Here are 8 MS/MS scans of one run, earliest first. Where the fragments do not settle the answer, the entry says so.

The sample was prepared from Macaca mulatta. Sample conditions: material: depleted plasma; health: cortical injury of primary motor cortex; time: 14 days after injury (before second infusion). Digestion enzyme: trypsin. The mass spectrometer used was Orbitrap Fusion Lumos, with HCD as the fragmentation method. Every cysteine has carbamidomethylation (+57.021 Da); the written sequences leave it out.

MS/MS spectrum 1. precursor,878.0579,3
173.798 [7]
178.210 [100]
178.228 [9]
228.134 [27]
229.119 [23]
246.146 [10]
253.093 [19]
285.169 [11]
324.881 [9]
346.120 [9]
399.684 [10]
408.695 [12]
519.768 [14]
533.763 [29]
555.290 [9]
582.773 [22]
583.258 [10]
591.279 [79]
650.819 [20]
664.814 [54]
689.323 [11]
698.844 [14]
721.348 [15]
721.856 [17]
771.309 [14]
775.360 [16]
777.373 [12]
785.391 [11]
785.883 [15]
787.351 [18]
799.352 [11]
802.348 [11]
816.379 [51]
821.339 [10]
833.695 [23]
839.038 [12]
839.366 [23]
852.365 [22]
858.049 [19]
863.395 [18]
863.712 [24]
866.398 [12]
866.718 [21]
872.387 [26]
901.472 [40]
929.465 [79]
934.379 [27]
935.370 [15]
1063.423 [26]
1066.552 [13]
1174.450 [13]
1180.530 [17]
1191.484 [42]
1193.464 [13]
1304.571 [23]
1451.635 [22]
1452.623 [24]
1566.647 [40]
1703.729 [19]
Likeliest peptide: unknown

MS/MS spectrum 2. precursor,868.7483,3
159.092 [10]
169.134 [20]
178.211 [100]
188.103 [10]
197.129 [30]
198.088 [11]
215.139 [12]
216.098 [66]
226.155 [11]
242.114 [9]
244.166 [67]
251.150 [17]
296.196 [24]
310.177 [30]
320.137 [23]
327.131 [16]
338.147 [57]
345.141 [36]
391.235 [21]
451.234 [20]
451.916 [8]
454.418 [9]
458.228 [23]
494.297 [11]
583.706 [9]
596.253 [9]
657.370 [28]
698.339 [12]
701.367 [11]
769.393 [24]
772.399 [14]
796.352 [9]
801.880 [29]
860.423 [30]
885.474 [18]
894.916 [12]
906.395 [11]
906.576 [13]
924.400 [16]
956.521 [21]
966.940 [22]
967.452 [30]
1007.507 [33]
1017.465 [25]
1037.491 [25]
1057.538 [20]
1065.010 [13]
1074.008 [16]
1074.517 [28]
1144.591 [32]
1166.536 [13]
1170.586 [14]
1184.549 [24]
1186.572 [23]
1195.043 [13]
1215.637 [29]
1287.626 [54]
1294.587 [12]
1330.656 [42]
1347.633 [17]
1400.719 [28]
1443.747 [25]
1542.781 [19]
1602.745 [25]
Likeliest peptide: NTEILTGSWPD(-18.01)HTYPEGTEAIYK, tentative, 50%; NTEILTGSWPDHT(-18.01)YPEGTEAIYK, doubtful, 35%; anything else, doubtful, 15%
Localization is not certain.
Labelled peaks under the best match:
159.092 [10] [W immonium]
169.134 [20] [n/a]
178.211 [100] [n/a]
188.103 [10] [a2]
197.129 [30] [n/a]
198.088 [11] [b2-H2O]
215.139 [12] [n/a]
216.098 [66] [b2]
226.155 [11] [n/a]
242.114 [9] [n/a]
244.166 [67] [n/a]
251.150 [17] [n/a]
296.196 [24] [n/a]
310.177 [30] [y2]
320.137 [23] [n/a]
327.131 [16] [b3-H2O]
338.147 [57] [n/a]
345.141 [36] [b3]
391.235 [21] [n/a]
451.234 [20] [n/a]
451.916 [8] [n/a]
454.418 [9] [n/a]
458.228 [23] [b4]
494.297 [11] [y4]
583.706 [9] [n/a]
596.253 [9] [n/a]
657.370 [28] [n/a]
698.339 [12] [n/a]
701.367 [11] [n/a]
769.393 [24] [n/a]
772.399 [14] [n/a]
796.352 [9] [n/a]
801.880 [29] [y14 2+]
860.423 [30] [n/a]
885.474 [18] [n/a]
894.916 [12] [y15 2+]
906.395 [11] [n/a]
906.576 [13] [n/a]
924.400 [16] [n/a]
956.521 [21] [n/a]
966.940 [22] [y17 2+]
967.452 [30] [n/a]
1007.507 [33] [y9]
1017.465 [25] [y18 2+]
1037.491 [25] [n/a]
1057.538 [20] [n/a]
1065.010 [13] [y19-H2O 2+]
1074.008 [16] [y19 2+]
1074.517 [28] [y19 2+ M+1]
1144.591 [32] [n/a]
1166.536 [13] [n/a]
1170.586 [14] [n/a]
1184.549 [24] [n/a]
1186.572 [23] [n/a]
1195.043 [13] [n/a]
1215.637 [29] [n/a]
1287.626 [54] [n/a]
1294.587 [12] [n/a]
1330.656 [42] [n/a]
1347.633 [17] [n/a]
1400.719 [28] [n/a]
1443.747 [25] [n/a]
1542.781 [19] [n/a]
1602.745 [25] [y14]

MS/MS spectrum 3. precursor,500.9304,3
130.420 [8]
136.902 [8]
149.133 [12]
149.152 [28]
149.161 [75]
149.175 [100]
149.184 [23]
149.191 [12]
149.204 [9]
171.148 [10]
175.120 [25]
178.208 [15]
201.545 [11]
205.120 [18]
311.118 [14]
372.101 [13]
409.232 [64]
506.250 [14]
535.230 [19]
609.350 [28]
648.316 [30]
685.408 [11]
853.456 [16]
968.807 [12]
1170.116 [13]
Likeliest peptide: SYHFLPFSLPHR, fairly confident, 90%
Modifications: none; Taxon: Macaca mulatta
Labelled peaks:
130.420 [8] [n/a]
136.902 [8] [n/a]
149.133 [12] [n/a]
149.152 [28] [n/a]
149.161 [75] [n/a]
149.175 [100] [n/a]
149.184 [23] [n/a]
149.191 [12] [n/a]
149.204 [9] [n/a]
171.148 [10] [n/a]
175.120 [25] [y1]
178.208 [15] [n/a]
201.545 [11] [n/a]
205.120 [18] [y3 2+]
311.118 [14] [n/a]
372.101 [13] [n/a]
409.232 [64] [y3]
506.250 [14] [n/a]
535.230 [19] [b4]
609.350 [28] [y5]
648.316 [30] [b5]
685.408 [11] [n/a]
853.456 [16] [n/a]
968.807 [12] [n/a]
1170.116 [13] [n/a]

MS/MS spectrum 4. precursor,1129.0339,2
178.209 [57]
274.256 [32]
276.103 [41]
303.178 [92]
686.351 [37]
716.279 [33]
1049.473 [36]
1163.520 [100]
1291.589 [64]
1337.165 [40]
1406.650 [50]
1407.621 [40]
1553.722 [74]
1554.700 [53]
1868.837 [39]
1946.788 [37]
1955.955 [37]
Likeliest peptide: SMGITTLFDKNGN(+0.98)MAGISDQR, tentative, 55%; anything else, tentative, 45%
Labelled peaks:
178.209 [57] [n/a]
274.256 [32] [n/a]
276.103 [41] [b3]
303.178 [92] [y2]
686.351 [37] [b7-H2O]
716.279 [33] [n/a]
1049.473 [36] [y10]
1163.520 [100] [y11]
1291.589 [64] [y12]
1337.165 [40] [n/a]
1406.650 [50] [y13]
1407.621 [40] [n/a]
1553.722 [74] [y14]
1554.700 [53] [n/a]
1868.837 [39] [n/a]
1946.788 [37] [n/a]
1955.955 [37] [n/a]

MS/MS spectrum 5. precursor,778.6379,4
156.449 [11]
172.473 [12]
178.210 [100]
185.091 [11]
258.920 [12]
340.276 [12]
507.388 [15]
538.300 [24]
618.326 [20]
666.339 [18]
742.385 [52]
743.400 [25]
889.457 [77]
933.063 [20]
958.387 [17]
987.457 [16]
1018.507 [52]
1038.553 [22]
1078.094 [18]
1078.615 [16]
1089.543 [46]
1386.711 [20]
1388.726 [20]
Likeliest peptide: TSHHDQDHPTLNKITPSLAEFGFSLYR, fairly confident, 90%
Modifications: none
Labelled peaks:
156.449 [11] [n/a]
172.473 [12] [n/a]
178.210 [100] [n/a]
185.091 [11] [internal-PS]
258.920 [12] [n/a]
340.276 [12] [n/a]
507.388 [15] [n/a]
538.300 [24] [y4]
618.326 [20] [n/a]
666.339 [18] [n/a]
742.385 [52] [y6]
743.400 [25] [n/a]
889.457 [77] [y7]
933.063 [20] [n/a]
958.387 [17] [b8]
987.457 [16] [n/a]
1018.507 [52] [y8]
1038.553 [22] [n/a]
1078.094 [18] [n/a]
1078.615 [16] [n/a]
1089.543 [46] [y9]
1386.711 [20] [y12]
1388.726 [20] [n/a]

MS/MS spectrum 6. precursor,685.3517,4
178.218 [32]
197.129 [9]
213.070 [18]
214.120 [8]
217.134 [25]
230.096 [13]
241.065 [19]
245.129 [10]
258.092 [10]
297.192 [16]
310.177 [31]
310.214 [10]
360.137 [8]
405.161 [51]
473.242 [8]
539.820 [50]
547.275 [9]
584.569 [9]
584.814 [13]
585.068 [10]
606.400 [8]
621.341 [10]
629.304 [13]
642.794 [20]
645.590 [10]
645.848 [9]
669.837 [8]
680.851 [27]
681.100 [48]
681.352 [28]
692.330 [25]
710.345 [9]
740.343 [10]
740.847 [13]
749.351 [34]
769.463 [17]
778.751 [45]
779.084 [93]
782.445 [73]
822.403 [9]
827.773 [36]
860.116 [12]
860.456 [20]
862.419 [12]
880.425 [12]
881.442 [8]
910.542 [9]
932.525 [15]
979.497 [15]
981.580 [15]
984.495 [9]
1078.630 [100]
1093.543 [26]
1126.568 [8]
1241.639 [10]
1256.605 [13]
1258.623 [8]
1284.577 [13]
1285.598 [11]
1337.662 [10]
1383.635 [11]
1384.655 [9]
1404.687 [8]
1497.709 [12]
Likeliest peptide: CPFPLRPDN(-17.03)GFVNYPAKPVLYYK, leaning, 65%; anything else, doubtful, 35%
Labelled peaks:
178.218 [32] [n/a]
197.129 [9] [internal-PV]
213.070 [18] [n/a]
214.120 [8] [internal-VN]
217.134 [25] [internal-PF-CO]
230.096 [13] [a2]
241.065 [19] [n/a]
245.129 [10] [internal-PF]
258.092 [10] [b2]
297.192 [16] [internal-PAK]
310.177 [31] [y2]
310.214 [10] [internal-PVL]
360.137 [8] [n/a]
405.161 [51] [b3]
473.242 [8] [y3]
539.820 [50] [y9 2+]
547.275 [9] [n/a]
584.569 [9] [n/a]
584.814 [13] [n/a]
585.068 [10] [n/a]
606.400 [8] [internal-PAKPVL]
621.341 [10] [n/a]
629.304 [13] [n/a]
642.794 [20] [b11 2+]
645.590 [10] [n/a]
645.848 [9] [n/a]
669.837 [8] [n/a]
680.851 [27] [prec-H2O 4+]
681.100 [48] [prec-NH3 4+]
681.352 [28] [prec-NH3 4+ M+1]
692.330 [25] [b12 2+]
710.345 [9] [n/a]
740.343 [10] [b13-H2O 2+]
740.847 [13] [b13-NH3 2+]
749.351 [34] [b13 2+]
769.463 [17] [n/a]
778.751 [45] [y20 3+]
779.084 [93] [y20 3+ M+1]
782.445 [73] [y6]
822.403 [9] [n/a]
827.773 [36] [y21 3+]
860.116 [12] [y22 3+]
860.456 [20] [y22 3+ M+1]
862.419 [12] [n/a]
880.425 [12] [n/a]
881.442 [8] [n/a]
910.542 [9] [y7]
932.525 [15] [n/a]
979.497 [15] [n/a]
981.580 [15] [y8]
984.495 [9] [y17 2+]
1078.630 [100] [y9]
1093.543 [26] [n/a]
1126.568 [8] [n/a]
1241.639 [10] [n/a]
1256.605 [13] [n/a]
1258.623 [8] [n/a]
1284.577 [13] [b11]
1285.598 [11] [n/a]
1337.662 [10] [n/a]
1383.635 [11] [b12]
1384.655 [9] [n/a]
1404.687 [8] [n/a]
1497.709 [12] [b13]

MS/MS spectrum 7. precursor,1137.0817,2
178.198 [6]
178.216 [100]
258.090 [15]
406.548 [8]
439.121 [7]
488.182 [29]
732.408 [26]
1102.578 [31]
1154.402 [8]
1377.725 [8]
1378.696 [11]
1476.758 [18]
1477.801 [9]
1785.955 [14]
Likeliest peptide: PCTEPLVVFQPCIPSKLCK, fairly confident, 90%
Modifications: only the fixed ones
Labelled peaks:
178.198 [6] [n/a]
178.216 [100] [n/a]
258.090 [15] [b2]
406.548 [8] [n/a]
439.121 [7] [n/a]
488.182 [29] [b4]
732.408 [26] [y6]
1102.578 [31] [y9]
1154.402 [8] [n/a]
1377.725 [8] [n/a]
1378.696 [11] [n/a]
1476.758 [18] [y12]
1477.801 [9] [n/a]
1785.955 [14] [y15]

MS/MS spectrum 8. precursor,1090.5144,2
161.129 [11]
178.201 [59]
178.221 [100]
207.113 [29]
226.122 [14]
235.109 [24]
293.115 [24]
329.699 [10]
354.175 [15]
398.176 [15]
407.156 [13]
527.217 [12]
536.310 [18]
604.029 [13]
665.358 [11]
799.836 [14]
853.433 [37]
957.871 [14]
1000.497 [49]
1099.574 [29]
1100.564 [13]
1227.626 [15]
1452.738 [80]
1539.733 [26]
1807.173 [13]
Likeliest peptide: AYYENSPQQVFSTEFEVK(+14.02), tentative, 45%; AYYENSPQQVFSTEFE(+14.02)VK, tentative, 45%; anything else, doubtful, 10%
Localization is not certain.
Labelled peaks under the best match:
161.129 [11] [y1]
178.201 [59] [n/a]
178.221 [100] [n/a]
207.113 [29] [a2]
226.122 [14] [internal-PQ]
235.109 [24] [b2]
293.115 [24] [internal-YE]
329.699 [10] [n/a]
354.175 [15] [n/a]
398.176 [15] [b3]
407.156 [13] [internal-YEN]
527.217 [12] [b4]
536.310 [18] [y4]
604.029 [13] [n/a]
665.358 [11] [y5]
799.836 [14] [n/a]
853.433 [37] [y7]
957.871 [14] [n/a]
1000.497 [49] [y8]
1099.574 [29] [y9]
1100.564 [13] [n/a]
1227.626 [15] [y10]
1452.738 [80] [y12]
1539.733 [26] [n/a]
1807.173 [13] [n/a]